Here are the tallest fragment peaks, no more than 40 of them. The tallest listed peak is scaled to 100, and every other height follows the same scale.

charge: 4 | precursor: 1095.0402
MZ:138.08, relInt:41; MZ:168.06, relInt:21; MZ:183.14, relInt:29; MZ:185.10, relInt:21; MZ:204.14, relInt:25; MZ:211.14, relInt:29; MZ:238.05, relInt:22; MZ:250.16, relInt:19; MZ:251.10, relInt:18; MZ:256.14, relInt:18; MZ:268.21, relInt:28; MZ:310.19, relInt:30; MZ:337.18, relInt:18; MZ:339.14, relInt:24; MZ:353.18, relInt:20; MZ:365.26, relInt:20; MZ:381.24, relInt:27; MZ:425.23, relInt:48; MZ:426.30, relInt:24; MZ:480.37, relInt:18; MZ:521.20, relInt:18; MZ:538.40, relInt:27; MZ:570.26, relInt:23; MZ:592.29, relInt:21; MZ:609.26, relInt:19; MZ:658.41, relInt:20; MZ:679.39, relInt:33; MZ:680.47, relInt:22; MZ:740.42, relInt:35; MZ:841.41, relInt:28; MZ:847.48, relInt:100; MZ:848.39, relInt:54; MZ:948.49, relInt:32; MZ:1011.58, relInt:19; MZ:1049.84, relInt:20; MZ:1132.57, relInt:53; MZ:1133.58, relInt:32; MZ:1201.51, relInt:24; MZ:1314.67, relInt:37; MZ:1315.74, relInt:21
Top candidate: unassigned

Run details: Taxon: Mus musculus. Acquired on Orbitrap Fusion Lumos. Expect fragment mass errors of up to 0.5 m/z.